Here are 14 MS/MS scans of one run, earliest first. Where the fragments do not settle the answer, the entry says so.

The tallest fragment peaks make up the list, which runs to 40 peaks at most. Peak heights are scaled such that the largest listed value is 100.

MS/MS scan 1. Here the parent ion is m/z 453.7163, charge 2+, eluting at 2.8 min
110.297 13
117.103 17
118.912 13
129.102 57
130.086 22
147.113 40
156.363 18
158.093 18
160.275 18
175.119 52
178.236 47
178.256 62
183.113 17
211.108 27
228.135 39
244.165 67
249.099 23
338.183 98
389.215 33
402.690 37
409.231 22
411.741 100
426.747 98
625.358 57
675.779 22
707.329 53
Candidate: no confident match

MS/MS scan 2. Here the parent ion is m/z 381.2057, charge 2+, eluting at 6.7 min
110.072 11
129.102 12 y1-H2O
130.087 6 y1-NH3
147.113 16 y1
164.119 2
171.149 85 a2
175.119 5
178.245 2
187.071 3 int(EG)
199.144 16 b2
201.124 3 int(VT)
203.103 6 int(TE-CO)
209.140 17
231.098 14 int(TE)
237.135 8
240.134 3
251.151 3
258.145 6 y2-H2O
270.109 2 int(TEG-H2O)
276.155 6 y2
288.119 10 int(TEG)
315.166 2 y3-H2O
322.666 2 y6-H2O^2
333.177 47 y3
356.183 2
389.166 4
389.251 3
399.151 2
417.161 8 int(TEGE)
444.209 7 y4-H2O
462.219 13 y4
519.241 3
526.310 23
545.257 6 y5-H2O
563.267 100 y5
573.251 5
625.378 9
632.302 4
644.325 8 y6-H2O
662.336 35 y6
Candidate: VVTEGEK
Conf.: confident, 98%
Chemical formula: C32H56N8O13
Cleavages seen: 6 of 6

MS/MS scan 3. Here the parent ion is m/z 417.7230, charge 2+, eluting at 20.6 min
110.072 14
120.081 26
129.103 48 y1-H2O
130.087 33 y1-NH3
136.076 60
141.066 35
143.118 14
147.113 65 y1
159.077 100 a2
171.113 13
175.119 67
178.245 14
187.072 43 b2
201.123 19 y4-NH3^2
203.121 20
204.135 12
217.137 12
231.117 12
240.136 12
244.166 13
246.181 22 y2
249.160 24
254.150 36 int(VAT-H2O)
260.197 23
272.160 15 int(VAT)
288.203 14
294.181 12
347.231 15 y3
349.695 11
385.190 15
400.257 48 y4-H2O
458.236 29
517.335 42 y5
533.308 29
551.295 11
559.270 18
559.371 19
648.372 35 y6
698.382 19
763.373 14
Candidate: DAMVATVK
Conf.: probable, 90%
Chemical formula: C35H63N9O12S
Cleavages seen: 5 of 7

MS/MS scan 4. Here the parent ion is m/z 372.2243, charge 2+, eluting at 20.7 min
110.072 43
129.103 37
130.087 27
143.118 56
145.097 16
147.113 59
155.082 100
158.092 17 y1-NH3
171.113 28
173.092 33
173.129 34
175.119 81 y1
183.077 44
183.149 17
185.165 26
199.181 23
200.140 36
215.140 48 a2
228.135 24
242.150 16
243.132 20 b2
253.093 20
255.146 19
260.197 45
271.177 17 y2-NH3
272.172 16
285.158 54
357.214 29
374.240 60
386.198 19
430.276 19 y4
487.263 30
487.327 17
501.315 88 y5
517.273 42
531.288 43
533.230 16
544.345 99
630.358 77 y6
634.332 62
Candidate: LEAAALR
Conf.: likely, 80%

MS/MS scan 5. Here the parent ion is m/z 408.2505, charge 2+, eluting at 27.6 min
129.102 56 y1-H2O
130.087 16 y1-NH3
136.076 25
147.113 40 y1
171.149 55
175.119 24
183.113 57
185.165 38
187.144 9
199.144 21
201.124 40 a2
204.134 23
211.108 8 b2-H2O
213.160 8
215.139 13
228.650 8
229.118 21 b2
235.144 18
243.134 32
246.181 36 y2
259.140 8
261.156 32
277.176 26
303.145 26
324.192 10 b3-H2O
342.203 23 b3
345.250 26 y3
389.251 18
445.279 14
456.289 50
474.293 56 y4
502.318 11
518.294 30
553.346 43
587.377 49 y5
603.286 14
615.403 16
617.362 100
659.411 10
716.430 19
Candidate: EVIEVVK
Conf.: probable, 90%
Chemical formula: C37H66N8O12
Cleavages seen: 5 of 6

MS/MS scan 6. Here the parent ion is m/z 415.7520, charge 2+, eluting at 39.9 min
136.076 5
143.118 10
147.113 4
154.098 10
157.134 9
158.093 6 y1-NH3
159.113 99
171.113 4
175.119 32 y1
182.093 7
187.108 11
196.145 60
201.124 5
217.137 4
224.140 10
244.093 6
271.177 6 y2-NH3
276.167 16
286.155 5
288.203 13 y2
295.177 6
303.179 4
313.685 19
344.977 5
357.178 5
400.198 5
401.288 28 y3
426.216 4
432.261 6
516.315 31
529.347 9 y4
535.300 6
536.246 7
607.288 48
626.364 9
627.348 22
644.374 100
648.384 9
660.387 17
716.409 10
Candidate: MAVQILR
Conf.: likely, 80%

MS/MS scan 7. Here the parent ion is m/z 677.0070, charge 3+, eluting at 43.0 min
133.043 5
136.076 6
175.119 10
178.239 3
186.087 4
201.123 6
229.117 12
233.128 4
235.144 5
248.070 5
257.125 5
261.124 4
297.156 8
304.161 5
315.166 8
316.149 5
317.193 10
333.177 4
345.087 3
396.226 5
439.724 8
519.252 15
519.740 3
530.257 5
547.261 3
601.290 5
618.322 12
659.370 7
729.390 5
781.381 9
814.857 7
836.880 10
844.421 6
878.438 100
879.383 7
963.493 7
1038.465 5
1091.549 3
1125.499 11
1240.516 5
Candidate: no peptide assigned

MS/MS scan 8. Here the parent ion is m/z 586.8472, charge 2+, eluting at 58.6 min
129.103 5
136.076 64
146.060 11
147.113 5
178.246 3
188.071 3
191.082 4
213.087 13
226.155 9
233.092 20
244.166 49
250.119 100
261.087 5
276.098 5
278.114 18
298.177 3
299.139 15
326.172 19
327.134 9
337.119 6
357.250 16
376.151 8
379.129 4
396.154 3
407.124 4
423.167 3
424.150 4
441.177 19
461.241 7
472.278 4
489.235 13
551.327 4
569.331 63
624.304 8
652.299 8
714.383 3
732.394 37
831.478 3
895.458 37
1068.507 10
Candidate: not identified
A peptide near this m/z would explain some peaks: NYYYPDLPK, charge 2, m/z 586.78; its peaks: y1 147.11, y2 244.17, b2 278.11, y3 357.25, b3 441.18, y4 472.28, y5 569.33, y6 732.39, y7 895.46

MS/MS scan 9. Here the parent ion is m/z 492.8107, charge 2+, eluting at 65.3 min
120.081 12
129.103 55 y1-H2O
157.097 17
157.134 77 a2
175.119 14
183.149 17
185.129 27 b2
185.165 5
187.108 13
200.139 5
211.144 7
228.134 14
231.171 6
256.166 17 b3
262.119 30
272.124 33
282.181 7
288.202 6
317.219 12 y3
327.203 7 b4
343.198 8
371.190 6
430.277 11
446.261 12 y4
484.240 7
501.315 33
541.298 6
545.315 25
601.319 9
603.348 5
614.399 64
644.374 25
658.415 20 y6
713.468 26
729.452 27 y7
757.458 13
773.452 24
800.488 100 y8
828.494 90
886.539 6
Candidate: AIAALVEGLK
Conf.: likely, 80%

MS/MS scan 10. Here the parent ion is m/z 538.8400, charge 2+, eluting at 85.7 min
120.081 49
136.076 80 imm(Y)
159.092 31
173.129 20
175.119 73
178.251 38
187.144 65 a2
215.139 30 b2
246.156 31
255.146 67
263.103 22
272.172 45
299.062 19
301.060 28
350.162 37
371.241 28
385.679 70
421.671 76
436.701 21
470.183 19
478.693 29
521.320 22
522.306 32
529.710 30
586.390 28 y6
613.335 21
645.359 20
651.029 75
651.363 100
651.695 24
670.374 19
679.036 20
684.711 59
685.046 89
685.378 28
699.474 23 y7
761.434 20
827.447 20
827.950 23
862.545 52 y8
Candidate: TLYLGGLVLK
Conf.: possible, 60%

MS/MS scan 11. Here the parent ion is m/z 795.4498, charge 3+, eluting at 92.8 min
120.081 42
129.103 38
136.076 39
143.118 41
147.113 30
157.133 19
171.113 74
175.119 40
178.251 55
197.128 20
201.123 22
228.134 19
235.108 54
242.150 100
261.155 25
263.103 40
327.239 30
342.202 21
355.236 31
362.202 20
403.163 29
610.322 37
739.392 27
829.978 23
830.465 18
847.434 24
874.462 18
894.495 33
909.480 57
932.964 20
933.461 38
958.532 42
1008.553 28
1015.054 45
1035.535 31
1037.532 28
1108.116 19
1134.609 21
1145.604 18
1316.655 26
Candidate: none found

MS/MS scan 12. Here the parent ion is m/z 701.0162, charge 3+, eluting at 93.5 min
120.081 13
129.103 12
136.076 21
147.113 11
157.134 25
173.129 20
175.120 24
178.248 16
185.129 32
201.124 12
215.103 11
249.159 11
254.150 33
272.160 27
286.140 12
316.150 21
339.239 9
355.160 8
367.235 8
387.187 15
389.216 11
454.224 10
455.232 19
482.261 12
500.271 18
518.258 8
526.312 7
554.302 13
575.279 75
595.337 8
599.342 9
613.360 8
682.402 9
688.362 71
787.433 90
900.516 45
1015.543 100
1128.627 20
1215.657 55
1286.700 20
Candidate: unknown

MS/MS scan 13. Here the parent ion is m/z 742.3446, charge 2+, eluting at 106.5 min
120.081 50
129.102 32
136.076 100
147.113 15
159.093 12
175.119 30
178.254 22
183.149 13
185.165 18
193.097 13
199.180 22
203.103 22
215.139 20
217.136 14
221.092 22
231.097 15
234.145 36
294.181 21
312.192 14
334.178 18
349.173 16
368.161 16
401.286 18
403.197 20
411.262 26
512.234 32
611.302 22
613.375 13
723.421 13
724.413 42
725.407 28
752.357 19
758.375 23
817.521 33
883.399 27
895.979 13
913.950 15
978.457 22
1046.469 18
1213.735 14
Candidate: no peptide assigned
A peptide near this m/z would explain some peaks: IIGDHTDMYAQGYFVYDSK, charge 3, m/z 741.67; its peaks: y1 147.11, y2 234.15, y3 349.17, y4 512.23, y5 611.30, b7 752.36, y6 758.38, b8 883.40, y8 978.46

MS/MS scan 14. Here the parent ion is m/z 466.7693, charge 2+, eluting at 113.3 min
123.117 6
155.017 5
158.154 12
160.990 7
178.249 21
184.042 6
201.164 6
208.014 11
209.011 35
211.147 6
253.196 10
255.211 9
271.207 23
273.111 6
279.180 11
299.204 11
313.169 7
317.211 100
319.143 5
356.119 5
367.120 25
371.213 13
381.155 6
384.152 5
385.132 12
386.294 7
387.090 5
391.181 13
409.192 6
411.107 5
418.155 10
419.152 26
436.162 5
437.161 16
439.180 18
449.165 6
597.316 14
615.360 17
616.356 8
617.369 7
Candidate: not identified

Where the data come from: The sample comes from Moorella thermoacetica ATCC 39073. Sample conditions: strain: ATCC 39073. The proteins were cleaved with trypsin. Peptides were fragmented with HCD and the spectra were recorded on Orbitrap Fusion Lumos.